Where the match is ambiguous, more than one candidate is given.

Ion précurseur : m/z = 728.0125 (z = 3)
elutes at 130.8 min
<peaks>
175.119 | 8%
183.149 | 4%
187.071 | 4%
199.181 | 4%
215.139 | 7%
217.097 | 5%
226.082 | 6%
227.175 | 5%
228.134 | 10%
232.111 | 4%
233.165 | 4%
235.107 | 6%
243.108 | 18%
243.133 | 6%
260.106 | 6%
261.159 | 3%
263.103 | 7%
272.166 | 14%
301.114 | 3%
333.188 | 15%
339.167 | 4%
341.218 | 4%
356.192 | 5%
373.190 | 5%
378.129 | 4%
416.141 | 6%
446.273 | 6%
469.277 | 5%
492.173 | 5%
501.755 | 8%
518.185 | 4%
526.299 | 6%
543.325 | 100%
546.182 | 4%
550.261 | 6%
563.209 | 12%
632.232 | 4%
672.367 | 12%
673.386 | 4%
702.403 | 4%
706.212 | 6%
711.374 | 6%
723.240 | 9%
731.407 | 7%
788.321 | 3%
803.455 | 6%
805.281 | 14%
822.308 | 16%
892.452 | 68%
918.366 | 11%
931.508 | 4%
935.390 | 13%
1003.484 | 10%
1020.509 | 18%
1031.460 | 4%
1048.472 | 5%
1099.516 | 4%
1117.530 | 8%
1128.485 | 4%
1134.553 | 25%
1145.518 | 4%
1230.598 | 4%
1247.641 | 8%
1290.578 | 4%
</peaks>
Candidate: FDDNAC[Carbamidomethyl]VLLNQYGEPLGTR, 99%
Theoretical neutral mass: 2181.0161 Da; Explained intensity: 84%; Backbone bonds with an ion: 15 of 18; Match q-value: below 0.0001; Protein match: Large ribosomal subunit protein uL14 (rplN, O67570); Location: 78-96; Organism: Aquifex aeolicus; Stretches of unproven order: F1-D2, Y12-G13, G17-T18
Peak assignments:
m/z 543.33: y5+
m/z 892.45: y8+
m/z 1134.55: y10+
m/z 1020.51: y9+
m/z 243.11: int NQ
m/z 822.31: b7+
m/z 333.19: y3+
m/z 272.17: y5++
m/z 805.28: b7-NH3+
m/z 935.39: b8+
m/z 672.37: y6+
m/z 563.21: b5+
m/z 918.37: b8-NH3+
m/z 1003.48: y9-NH3+
m/z 228.13: int LN
m/z 723.24: b6+
m/z 1117.53: y10-NH3+
m/z 175.12: y1+
m/z 1247.64: y11+
m/z 501.76: y9-H2O++
m/z 263.10: b2+
m/z 526.30: y5-NH3+
m/z 711.37: y7-H2O+
m/z 416.14: int DDNA
m/z 706.21: b6-NH3+
m/z 235.11: a2+
m/z 260.11: int C[Carbamidomethyl]V
m/z 446.27: y4+
m/z 373.19: int C[Carbamidomethyl]VL
m/z 356.19: y7-H2O++
m/z 227.18: int LL
m/z 469.28: int LLNQ
m/z 492.17: b4+
m/z 1048.47: b9+
m/z 546.18: b5-NH3+
m/z 199.18: int LL-CO
m/z 341.22: int LLN
m/z 378.13: b3+
m/z 232.11: int C[Carbamidomethyl]V-CO
m/z 187.07: int GE
m/z 1290.58: b11+
m/z 301.11: int DNA

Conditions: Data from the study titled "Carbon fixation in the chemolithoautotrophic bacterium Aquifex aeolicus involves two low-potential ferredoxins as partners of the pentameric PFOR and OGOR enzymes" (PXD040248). The biological source of the sample is Aquifex aeolicus. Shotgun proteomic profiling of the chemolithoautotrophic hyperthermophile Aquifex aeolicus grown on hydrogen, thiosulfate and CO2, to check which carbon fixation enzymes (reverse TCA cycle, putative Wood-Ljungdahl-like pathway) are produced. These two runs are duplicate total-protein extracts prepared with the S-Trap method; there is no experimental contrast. Digestion enzyme: trypsin. Instrument and fragmentation method: Q Exactive, HCD.